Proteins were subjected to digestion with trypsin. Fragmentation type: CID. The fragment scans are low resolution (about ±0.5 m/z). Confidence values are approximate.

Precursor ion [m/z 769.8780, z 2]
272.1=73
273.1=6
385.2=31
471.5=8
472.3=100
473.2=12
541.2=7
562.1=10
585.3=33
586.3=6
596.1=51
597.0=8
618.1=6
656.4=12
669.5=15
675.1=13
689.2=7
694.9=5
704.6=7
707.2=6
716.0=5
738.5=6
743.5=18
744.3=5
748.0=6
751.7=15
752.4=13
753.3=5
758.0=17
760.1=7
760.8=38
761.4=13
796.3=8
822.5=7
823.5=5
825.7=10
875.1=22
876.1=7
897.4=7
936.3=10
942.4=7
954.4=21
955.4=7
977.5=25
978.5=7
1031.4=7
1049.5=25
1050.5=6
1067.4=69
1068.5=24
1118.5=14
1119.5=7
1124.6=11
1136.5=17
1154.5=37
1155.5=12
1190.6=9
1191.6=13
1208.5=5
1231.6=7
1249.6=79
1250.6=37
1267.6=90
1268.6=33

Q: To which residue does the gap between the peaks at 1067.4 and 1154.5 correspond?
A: Measured gap 87.1 versus residue mass 87.0: a match to serine (S).

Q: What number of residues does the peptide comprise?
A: Its length is 14 residues.

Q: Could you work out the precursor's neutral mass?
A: That works out to 1537.741 Da: (m/z − 1.00728) × 2.

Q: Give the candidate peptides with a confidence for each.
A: GLDEFSM(+15.99)SAISIPR
How sure: very high

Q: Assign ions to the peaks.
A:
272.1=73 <y2+>
273.1=6 <n/a>
385.2=31 <y3+>
471.5=8 <n/a>
472.3=100 <y4+>
473.2=12 <y4+ isotope>
541.2=7 <n/a>
562.1=10 <b5+>
585.3=33 <y5+>
586.3=6 <y5+ isotope>
596.1=51 <n/a>
597.0=8 <n/a>
618.1=6 <n/a>
656.4=12 <y6+>
669.5=15 <n/a>
675.1=13 <n/a>
689.2=7 <n/a>
694.9=5 <n/a>
704.6=7 <n/a>
707.2=6 <n/a>
716.0=5 <n/a>
738.5=6 <n/a>
743.5=18 <y7+>
744.3=5 <y7+ isotope>
748.0=6 <n/a>
751.7=15 <n/a>
752.4=13 <n/a>
753.3=5 <n/a>
758.0=17 <n/a>
760.1=7 <n/a>
760.8=38 <precursor-H2O++>
761.4=13 <n/a>
796.3=8 <b7+>
822.5=7 <n/a>
823.5=5 <n/a>
825.7=10 <n/a>
875.1=22 <n/a>
876.1=7 <n/a>
897.4=7 <n/a>
936.3=10 <b9-H2O+>
942.4=7 <n/a>
954.4=21 <b9+>
955.4=7 <b9+ isotope>
977.5=25 <y9+>
978.5=7 <y9+ isotope>
1031.4=7 <n/a>
1049.5=25 <b10-H2O+>
1050.5=6 <b10-H2O+ isotope>
1067.4=69 <b10+>
1068.5=24 <b10+ isotope>
1118.5=14 <n/a>
1119.5=7 <n/a>
1124.6=11 <y10+>
1136.5=17 <b11-H2O+>
1154.5=37 <b11+>
1155.5=12 <b11+ isotope>
1190.6=9 <n/a>
1191.6=13 <n/a>
1208.5=5 <n/a>
1231.6=7 <n/a>
1249.6=79 <b12-H2O+>
1250.6=37 <b12-H2O+ isotope>
1267.6=90 <b12+>
1268.6=33 <b12+ isotope>

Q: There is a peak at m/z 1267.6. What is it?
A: At m/z 1267.6 the ion is b12+, which denotes the first 12 residues (GLDEFSMSAISI), charge 1+.

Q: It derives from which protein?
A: Phosphoenolpyruvate-protein phosphotransferase (ptsI, P08839), residues 519 to 532.